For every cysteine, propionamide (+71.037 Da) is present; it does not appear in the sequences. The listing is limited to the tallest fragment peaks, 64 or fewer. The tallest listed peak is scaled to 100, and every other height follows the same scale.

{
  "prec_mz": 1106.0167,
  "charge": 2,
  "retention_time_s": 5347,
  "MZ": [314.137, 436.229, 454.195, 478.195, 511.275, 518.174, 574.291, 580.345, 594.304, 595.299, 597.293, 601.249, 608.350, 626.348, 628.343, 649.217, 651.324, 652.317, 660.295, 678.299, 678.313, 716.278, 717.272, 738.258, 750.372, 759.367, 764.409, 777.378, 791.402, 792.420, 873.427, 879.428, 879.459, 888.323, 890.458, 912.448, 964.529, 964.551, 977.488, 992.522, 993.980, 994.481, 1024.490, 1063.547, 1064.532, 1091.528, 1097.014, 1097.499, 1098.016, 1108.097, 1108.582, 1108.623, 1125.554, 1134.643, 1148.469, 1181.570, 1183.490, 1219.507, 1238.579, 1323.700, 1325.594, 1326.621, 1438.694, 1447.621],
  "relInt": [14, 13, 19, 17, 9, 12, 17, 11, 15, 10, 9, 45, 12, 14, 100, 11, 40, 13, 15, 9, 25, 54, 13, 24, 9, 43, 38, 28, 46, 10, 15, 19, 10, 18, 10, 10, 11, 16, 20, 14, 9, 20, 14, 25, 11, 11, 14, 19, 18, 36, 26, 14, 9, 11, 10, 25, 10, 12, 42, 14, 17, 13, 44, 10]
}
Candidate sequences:
1) TPDGTEN(deam)GDFLALDLGGTNFR - 95%
Mods: deamidation on N7
Formula: C95H143N25O36
Calculated mass: 2210.0128 Da
Precursor mass error: +2.8 ppm
Species: Homo sapiens
Peak assignments: 314.137 (b3), 436.229 (y3), 454.195 (b5-H2O), 594.304 (y5), 601.249 (b6), 651.324 (y6), 716.278 (b7), 764.409 (y7), 879.428 (y8), 888.323 (b9), 992.522 (y9), 1063.547 (y10), 1097.014 (precursor-H2O(2+)), 1097.499 (precursor-NH3(2+)), 1148.469 (b11), 1219.507 (b12), 1323.700 (y12), 1447.621 (b14)

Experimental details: Taxon: Homo sapiens. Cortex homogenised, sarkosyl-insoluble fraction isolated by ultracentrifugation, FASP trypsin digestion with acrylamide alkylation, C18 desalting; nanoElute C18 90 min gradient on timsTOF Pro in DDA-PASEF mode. Conditions of this sample: material: cerebral cortex; clinical group: Alzheimer disease; extract: sarkosyl-insoluble fraction. The peptides come from proteins digested with trypsin. Analysis was carried out on timsTOF Pro.